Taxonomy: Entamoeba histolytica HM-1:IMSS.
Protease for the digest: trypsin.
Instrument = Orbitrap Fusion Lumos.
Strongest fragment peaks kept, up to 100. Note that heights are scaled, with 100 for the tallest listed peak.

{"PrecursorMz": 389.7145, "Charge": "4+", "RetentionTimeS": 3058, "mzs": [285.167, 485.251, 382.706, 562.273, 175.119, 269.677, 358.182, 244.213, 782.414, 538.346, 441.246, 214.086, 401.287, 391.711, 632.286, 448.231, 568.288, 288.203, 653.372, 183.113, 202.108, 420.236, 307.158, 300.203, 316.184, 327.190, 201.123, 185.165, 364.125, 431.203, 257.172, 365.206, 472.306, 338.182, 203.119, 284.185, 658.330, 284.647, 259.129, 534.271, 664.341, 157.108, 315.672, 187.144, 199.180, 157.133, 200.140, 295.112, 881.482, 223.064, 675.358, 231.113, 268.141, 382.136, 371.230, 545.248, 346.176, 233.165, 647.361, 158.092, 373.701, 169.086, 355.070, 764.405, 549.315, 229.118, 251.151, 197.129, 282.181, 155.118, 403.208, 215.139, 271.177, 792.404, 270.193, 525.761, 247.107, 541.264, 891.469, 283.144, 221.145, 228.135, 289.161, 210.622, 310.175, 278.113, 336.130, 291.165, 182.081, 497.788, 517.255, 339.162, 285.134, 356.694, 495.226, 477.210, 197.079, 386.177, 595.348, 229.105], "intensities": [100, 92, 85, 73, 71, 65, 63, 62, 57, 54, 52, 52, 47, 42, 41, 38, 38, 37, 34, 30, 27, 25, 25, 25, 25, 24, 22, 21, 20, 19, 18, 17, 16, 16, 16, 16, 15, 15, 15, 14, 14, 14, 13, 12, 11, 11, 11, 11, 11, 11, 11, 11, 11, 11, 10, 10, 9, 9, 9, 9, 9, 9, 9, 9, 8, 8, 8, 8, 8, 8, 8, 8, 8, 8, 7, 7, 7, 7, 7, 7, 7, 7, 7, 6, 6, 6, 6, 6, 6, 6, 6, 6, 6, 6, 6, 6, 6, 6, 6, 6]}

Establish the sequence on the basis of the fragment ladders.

The neutral mass of the precursor (m/z 389.7145, 4+) is 1554.829 Da.

y series read C-terminus first; origin at water plus a proton (19.018):
y1 175.119: +156.101 = R
y2 288.203: +113.084 = L/I
y3 401.287: +113.084 = L/I
y4 538.346: +137.059 = H
y5 653.372: +115.026 = D
y6 782.414: +129.042 = E
y7 881.482: +99.068 = V
MH+ - last y ion: 674.35 = a gap (residues unknown)

The b series goes from the N-terminus, and its starting value is a proton (1.007):
b2 285.167: +284.160 = a gap that fits Q + R (order open)
b3 448.231: +163.064 = Y
b4 562.273: +114.042 = N
b5 675.358: +113.085 = L/I

What the steps support is (284.160 Da)YNLVEDHLLR; they leave the rest open. L is written for L/I.

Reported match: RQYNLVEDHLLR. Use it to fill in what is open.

The gap of 284.160 is RQ, calculated 284.160.
The whole peptide comes to 1554.827 Da, against 1554.829 measured.

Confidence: 0.99
Ions assigned: 285.167 b2 | 382.706 y6-H2O++ | 562.273 b4 | 175.119 y1 | 269.677 y4++ | 782.414 y6 | 538.346 y4 | 441.246 y7++ | 401.287 y3 | 391.711 y6++ | 448.231 b3 | 288.203 y2 | 653.372 y5 | 420.236 a3 | 327.190 y5++ | 201.123 internal VE-CO | 364.125 internal EDH-H2O | 431.203 b3-NH3 | 257.172 a2 | 338.182 b5++ | 658.330 b5-NH3 | 157.108 y1-H2O | 200.140 internal NL-CO | 881.482 y7 | 675.358 b5 | 268.141 b2-NH3 | 382.136 internal EDH | 545.248 b4-NH3 | 647.361 a5 | 158.092 y1-NH3 | 764.405 y6-H2O | 229.118 internal VE | 251.151 internal HL | 271.177 y2-NH3 | 270.193 y2-H2O | 228.135 internal NL | 278.113 internal YN | 497.788 y8++